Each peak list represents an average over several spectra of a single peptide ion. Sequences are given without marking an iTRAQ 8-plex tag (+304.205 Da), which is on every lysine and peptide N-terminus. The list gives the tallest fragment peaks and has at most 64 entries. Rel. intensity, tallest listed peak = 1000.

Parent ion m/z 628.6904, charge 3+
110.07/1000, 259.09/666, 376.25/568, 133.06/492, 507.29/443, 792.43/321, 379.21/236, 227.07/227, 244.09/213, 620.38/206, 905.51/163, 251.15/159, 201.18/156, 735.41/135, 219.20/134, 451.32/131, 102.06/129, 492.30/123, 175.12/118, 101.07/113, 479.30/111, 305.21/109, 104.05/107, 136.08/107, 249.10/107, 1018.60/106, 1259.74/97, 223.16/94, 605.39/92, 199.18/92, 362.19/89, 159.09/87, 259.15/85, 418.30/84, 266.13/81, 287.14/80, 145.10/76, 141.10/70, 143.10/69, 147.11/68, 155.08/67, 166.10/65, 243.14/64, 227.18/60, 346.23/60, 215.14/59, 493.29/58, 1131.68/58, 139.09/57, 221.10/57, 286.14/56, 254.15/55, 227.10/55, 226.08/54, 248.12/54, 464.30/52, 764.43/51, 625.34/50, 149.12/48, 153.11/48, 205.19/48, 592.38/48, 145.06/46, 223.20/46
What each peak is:
  101.07 imm. Q
  102.06 imm. E
  104.05 imm. M
  110.07 imm. H
  133.06 y1
  199.18 internal IL-CO
  215.14 internal LE-CO
  223.16 internal HL-CO
  227.18 internal IL
  243.14 internal LE
  244.09 y2-H2O
  251.15 internal HL
  266.13 internal QH
  286.14 internal LN(+0.98)G
  305.21 whole tag
  376.25 b1
  379.21 internal LQH
  479.30 a2
  492.30 internal LLQH
  493.29 internal LLQH isotope
  507.29 b2
  592.38 a3
  620.38 b3
  625.34 y5
  735.41 b4
  764.43 a5
  792.43 b5
  905.51 b6
  1018.60 b7
  1131.68 b8
  1259.74 b9
Top hit: AMLN(+0.98)GILLQHLLEN
Est. probability: 0.99
PTMs: deamidation on N4; Formula: C77[13C]7H142N21[15N]O24S; Intensity explained: 63%; Bonds covered: 10 of 13; Protein's organism: Escherichia coli; Order taken from the database: H10-E13

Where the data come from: Sample from Escherichia coli. Frag. method: HCD.